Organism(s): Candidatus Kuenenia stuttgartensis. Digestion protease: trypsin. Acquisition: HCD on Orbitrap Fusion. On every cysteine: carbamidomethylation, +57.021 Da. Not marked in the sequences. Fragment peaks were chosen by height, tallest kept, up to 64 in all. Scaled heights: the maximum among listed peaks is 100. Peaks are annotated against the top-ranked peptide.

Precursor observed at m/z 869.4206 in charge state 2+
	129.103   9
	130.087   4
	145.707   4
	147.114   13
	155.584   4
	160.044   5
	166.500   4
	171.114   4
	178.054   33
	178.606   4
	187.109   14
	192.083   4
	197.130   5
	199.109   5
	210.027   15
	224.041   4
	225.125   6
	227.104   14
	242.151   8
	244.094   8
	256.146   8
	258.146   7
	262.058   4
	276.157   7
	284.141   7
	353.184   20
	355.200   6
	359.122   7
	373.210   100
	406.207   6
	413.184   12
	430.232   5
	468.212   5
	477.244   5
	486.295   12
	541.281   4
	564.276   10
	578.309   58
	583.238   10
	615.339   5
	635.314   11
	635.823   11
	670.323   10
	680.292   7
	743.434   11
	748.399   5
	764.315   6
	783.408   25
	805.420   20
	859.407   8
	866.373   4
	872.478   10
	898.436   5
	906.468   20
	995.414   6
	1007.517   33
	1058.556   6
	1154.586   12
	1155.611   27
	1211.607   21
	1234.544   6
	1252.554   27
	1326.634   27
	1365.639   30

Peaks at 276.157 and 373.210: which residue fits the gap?
A difference of 97.053 is observed; it matches proline (P), residue mass 97.053.

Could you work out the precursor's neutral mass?
The expression (m/z − 1.00728) × 2 evaluates to 1736.827 Da.

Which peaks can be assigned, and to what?
y1 147.11, y2 276.16, y3 373.21, y4 486.30, y5 615.34, y6 743.43, y7 872.48, y8 1058.56, y9 1155.61, y9^2 578.31, y10^2 635.82, b2 225.13, b3 353.18, b4 468.21, b5 583.24, b6 680.29, b7 866.37, b8 995.41, b10 1252.55, b11 1365.64, y1-H2O 129.10, y1-NH3 130.09, y2-H2O 258.15, y3-H2O 355.20, b10-H2O 1234.54, a2 197.13, int(PE-CO) 199.11, int(PE) 227.10, int(LQ) 242.15, int(QD) 244.09, int(PW-CO) 256.15, int(PW) 284.14, int(QDD) 359.12, int(PWE) 413.18, int(PWEK) 541.28, int(PWEKE) 670.32, int(PWEKEI) 783.41

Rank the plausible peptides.
(pyro)-QLQDDPWEKEIPEK (0.99)